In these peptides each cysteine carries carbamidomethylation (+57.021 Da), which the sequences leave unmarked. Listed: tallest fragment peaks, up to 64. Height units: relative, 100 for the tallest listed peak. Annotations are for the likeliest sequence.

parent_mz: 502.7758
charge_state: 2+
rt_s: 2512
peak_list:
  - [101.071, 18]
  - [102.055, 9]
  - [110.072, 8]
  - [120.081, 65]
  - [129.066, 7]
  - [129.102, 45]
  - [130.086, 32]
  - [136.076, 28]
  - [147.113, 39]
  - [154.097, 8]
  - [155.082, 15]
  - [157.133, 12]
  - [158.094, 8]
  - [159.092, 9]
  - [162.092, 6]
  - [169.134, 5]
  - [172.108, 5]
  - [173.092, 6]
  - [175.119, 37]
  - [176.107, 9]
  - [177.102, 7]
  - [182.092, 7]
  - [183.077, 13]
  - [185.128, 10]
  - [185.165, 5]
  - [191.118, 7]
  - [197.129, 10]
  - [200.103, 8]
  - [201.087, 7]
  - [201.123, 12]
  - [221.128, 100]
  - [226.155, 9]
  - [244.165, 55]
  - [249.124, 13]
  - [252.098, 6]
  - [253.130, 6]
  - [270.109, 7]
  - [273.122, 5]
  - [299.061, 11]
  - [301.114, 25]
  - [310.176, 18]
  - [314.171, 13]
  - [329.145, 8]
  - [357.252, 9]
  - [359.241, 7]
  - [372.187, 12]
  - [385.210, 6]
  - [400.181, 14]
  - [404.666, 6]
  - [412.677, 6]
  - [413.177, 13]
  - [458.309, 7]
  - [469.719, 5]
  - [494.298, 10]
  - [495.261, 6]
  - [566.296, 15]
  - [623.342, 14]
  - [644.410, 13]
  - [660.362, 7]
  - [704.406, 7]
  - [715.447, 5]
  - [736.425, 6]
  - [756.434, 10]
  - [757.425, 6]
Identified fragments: {"a2": 221.13, "immonium F": 120.08, "y2": 244.17, "y1-H2O": 129.10, "y1": 147.11, "y1-NH3": 130.09, "AND internal": 301.11, "ANDV internal": 400.18, "b2": 249.12, "y7": 756.43, "y3": 357.25, "y2-H2O": 226.16, "NDV internal": 329.15}
Call: TFANDVLPK
ID confidence: very high, 98%
Other candidates: none
Modifications: none | Theoretical neutral mass: 1003.5338 Da | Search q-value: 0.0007 | Neutral mass: 1003.537 Da

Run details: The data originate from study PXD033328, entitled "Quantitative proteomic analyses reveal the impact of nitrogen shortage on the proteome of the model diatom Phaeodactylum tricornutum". Species: Phaeodactylum tricornutum. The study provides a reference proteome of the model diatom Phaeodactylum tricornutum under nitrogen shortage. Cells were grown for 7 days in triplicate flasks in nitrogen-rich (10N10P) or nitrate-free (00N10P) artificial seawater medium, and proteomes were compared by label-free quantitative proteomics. Conditions of this sample: strain: Pt1 CCMP2561; material: cells; time: 7 days. Enzymatic digestion was performed using trypsin. Data were collected with HCD fragmentation on Q Exactive HF.